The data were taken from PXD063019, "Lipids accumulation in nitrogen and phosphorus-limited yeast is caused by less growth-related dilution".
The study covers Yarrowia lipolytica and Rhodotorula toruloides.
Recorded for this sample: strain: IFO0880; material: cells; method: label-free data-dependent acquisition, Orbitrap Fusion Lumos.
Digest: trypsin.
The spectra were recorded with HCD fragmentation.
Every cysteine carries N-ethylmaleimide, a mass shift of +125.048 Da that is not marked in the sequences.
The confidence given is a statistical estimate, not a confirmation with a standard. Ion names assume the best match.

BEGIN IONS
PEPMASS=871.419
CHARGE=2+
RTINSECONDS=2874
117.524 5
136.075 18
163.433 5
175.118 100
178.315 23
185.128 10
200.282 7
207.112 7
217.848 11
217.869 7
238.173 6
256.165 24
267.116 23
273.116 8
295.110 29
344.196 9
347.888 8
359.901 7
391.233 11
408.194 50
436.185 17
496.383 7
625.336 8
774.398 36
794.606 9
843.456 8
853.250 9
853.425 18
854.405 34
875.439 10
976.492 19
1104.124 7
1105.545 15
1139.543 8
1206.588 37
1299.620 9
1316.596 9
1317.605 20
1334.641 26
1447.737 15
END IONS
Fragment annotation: {"774.398": "y(7)", "875.439": "y(8)", "976.492": "y(9)", "1105.545": "y(10)", "1206.588": "y(11)", "1334.641": "y(12)", "1447.737": "y(13)", "295.110": "b(2)", "408.194": "b(3)", "1317.605": "y(12)-NH3", "344.196": "b(3)-CH4SO", "267.116": "a(2)"}
Top hit: M(+15.99)FIQTETTPNTDSLK, 99%
Monoisotopic mass: 1740.8240 Da
Matched intensity: 42%
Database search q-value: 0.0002
Order not fixed by the main ion series: M1-F2, P9-K15